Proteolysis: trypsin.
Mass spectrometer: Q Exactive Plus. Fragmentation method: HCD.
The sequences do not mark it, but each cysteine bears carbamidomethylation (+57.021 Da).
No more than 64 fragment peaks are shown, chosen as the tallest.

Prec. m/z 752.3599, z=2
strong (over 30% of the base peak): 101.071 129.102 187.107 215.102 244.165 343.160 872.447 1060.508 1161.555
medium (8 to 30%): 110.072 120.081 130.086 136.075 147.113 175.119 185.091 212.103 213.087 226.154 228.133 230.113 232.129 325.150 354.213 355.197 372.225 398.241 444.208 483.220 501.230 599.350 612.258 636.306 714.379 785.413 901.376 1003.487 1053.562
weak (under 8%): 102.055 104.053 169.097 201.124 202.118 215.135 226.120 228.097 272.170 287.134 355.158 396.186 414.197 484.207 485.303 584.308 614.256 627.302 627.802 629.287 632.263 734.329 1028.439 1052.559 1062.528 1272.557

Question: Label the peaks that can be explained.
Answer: 147.113 is y1 +K; 244.165 is y2 +P; 372.225 is y3 +Q; 485.303 is y4 +L; 599.350 is y5 +N; 714.379 is y6 +D; 785.413 is y7 +A; 872.447 is y8 +S; 1003.487 is y9 +M; 1060.508 is y10 +G; 1161.555 is y11 +T; 215.102 is b2 +DV; 343.160 is b3 +Q; 444.208 is b4 +T; 501.230 is b5 +G; 129.102 is y1-H2O; 130.086 is y1-NH3; 226.154 is y2-H2O; 354.213 is y3-H2O; 355.197 is y3-NH3; 636.306 is y12-H2O^2; 325.150 is b3-H2O; 483.220 is b5-H2O; 484.207 is b5-NH3; 614.256 is b6-H2O; 187.107 is a2; 202.118 is QT-CO internal; 212.103 is QT-H2O internal; 226.120 is QP internal; 228.133 is VQ internal; 230.113 is QT internal; 287.134 is QTG internal; 414.197 is ADNL internal; 101.071 is imm(Q); 104.053 is imm(M)

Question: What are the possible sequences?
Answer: DVQTGMSADNLQPK (high, 99%)

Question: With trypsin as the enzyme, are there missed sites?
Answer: No missed cleavages.